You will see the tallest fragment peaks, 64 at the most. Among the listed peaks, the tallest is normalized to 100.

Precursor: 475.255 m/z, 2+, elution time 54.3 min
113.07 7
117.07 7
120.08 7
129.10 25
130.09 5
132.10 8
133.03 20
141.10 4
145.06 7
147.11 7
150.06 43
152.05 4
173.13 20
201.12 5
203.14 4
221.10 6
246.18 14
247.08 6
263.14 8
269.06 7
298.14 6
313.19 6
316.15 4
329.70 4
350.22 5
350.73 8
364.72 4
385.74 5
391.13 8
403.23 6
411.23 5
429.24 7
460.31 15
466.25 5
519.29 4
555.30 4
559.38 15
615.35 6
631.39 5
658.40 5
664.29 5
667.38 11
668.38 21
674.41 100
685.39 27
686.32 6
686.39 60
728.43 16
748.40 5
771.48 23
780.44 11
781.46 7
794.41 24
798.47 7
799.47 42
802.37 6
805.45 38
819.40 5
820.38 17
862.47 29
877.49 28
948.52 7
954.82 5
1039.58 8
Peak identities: 147.11: y1; 246.18: y2; 460.31: y4; 559.38: y5; 674.41: y6; 805.45: y7; 403.23: y7(2+); 862.47: y8; 145.06: b2; 391.13: b4; 129.10: y1-H2O; 130.09: y1-NH3; 686.32: b7-H2O; 117.07: a2; 466.25: p-H2O(2+); 298.14: int. DVT-H2O; 316.15: int. DVT; 429.24: int. DVTI
Likeliest peptide: SGMDVTIVK 0.99
Theoretical neutral mass: 948.4950 Da | Protein's organism: Homo sapiens

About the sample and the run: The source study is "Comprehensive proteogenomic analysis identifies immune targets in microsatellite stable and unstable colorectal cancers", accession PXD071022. Source species: Homo sapiens. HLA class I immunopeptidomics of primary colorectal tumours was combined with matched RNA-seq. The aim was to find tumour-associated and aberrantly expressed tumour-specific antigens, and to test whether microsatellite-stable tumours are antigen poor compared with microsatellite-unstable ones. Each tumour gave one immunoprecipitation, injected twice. Sample details: material: primary tumor tissue (colon); clinical group: gastrointestinal stromal tumor; extract: HLA class I peptides (W6/32 immunoprecipitation). Was there a digestion step? No, the peptides were measured without protease treatment. Tandem mass spectra were obtained on Orbitrap Ascend.